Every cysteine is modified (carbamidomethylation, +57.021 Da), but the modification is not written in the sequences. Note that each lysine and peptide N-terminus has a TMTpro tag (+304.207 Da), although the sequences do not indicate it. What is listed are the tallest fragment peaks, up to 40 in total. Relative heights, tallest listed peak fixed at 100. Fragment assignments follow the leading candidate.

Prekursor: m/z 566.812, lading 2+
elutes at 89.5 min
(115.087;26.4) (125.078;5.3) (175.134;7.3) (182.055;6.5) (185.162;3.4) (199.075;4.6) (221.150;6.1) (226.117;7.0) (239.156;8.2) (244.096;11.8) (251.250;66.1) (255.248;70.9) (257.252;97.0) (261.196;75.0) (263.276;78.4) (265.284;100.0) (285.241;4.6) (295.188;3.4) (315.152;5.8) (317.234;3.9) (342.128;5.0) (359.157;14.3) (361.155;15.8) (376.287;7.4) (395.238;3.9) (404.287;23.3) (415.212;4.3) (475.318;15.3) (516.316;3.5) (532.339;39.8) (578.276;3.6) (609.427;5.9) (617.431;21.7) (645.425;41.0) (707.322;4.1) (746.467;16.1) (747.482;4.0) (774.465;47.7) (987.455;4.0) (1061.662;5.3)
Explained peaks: 359.157 -> y3 | 404.287 -> b1 | 475.318 -> b2 | 532.339 -> b3 | 645.425 -> b4 | 774.465 -> b5 | 244.096 -> y2-H2O | 342.128 -> y3-NH3 | 376.287 -> a1 | 617.431 -> a4 | 746.467 -> a5
Candidates, best first:
1. VAGLEPQD: confident
Molecular formula: C43[13C]7H82N10[15N]2O17 | Backbone bonds with an ion: 5 of 7 | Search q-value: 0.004 | Taxon: Cricetulus griseus | Measured neutral mass: 1131.609 Da | Cleavage: one end was not made by the enzyme

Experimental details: Sample from Cricetulus griseus. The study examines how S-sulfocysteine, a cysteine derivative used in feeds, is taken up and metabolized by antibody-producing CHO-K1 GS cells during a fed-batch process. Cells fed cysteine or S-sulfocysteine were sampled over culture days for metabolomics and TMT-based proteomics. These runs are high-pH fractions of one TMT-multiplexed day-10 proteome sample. Experimental condition: run type: fraction series; strain: CHO-K1 GS; material: cells; extract: tryptic peptides, high pH reversed-phase fraction; fraction: fraction 1. The protease here was trypsin. Source instrument: timsTOF Pro.